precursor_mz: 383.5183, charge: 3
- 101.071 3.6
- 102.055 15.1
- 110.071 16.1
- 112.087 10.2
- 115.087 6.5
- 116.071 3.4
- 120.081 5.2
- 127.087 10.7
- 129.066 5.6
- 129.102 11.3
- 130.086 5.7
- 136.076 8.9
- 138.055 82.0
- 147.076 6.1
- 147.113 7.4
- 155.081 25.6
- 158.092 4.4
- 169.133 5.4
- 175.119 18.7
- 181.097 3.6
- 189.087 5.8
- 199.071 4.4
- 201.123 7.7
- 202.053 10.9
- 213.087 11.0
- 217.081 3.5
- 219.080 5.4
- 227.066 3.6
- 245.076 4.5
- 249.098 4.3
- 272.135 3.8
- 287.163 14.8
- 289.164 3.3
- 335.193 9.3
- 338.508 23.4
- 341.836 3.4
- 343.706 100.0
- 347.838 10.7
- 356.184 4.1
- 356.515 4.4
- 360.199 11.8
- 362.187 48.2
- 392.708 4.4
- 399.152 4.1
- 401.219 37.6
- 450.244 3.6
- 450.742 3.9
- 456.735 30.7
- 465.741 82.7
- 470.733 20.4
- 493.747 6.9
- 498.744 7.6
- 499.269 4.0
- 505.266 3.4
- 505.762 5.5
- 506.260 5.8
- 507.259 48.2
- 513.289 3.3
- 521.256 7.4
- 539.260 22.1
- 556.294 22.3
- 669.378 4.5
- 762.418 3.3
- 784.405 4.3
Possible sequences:
- AM[+15.9949]EDLGRANR 90%
Modified residues: oxidation on M2
Calculated monoisotopic mass: 1147.5404 Da
Share of listed intensity explained: 61%
Backbone bonds with an ion: 8 of 9
Species: Homo sapiens
Precursor neutral mass: 1147.533 Da
Residues the ladder does not order: G6-R7
Fragment ions: 343.71 y6^2+, 465.74 y8^2+, 507.26 y9-64^2+, 362.19 precursor-64^3+, 401.22 y7^2+, 456.74 y8-18^2+, 155.08 b2-64, 556.29 y5-17, 539.26 y9^2+, 175.12 y1, 102.06 E immonium, 287.16 y5^2+, 360.20 y3, 112.09 R-17 immonium, 335.19 y6-17^2+, 219.08 b2, 245.08 internal-ED, 669.38 y6-17, 392.71 y7-17^2+, 158.09 y1-17, 784.41 y7-17, 399.15 b4-64, 499.27 y4-17, 272.14 y2-17, 227.07 internal-ED-18, 217.08 internal-ED-28, 289.16 y2

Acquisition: The sample material stems from Homo sapiens. Experimental condition: method: Q Exactive, LC-MS/MS. Digestion protease: trypsin. Which fragmentation method? HCD.